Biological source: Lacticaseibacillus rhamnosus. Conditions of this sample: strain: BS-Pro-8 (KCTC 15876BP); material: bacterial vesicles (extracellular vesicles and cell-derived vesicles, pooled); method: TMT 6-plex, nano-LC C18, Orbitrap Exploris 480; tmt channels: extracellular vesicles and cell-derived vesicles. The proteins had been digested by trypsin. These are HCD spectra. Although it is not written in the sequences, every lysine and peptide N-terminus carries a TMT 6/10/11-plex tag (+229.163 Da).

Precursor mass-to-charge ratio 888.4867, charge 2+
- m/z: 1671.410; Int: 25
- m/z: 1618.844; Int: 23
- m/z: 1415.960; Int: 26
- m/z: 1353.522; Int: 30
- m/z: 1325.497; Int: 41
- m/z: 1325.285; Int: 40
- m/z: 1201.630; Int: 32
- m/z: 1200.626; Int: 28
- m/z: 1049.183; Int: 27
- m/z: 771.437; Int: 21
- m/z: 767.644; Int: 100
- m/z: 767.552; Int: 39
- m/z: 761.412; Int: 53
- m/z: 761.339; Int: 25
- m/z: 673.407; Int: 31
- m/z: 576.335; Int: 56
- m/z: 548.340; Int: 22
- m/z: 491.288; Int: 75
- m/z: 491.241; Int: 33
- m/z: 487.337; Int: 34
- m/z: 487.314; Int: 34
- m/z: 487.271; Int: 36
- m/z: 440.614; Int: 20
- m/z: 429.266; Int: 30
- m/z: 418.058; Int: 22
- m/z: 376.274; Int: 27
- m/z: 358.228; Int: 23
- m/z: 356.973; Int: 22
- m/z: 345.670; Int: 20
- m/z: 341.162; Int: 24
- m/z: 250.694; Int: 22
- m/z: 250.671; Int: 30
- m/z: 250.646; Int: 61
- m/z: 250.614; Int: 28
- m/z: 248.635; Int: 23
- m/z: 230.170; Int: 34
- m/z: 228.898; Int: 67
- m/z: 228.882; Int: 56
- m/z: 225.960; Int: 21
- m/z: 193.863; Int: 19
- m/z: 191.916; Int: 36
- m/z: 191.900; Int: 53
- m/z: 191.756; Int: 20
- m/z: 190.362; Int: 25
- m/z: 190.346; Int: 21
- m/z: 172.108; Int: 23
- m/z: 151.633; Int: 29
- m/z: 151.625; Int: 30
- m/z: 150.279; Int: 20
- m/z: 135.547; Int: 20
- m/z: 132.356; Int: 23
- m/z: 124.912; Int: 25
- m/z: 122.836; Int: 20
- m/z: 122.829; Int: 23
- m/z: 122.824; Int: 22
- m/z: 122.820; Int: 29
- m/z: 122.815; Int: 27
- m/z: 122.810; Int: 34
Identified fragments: y1 +K 376.274, y4 +PEA 673.407, b1 +Q 358.228, b2 +A 429.266, b3 +F 576.335, a3 548.340, intact tag 230.170
Ranked matches:
* QAFPSVDEPEAK [probable, 90%]
Chemical formula: C74[13C]8H128N16[15N]2O25
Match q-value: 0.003
Precursor neutral mass: 1774.959 Da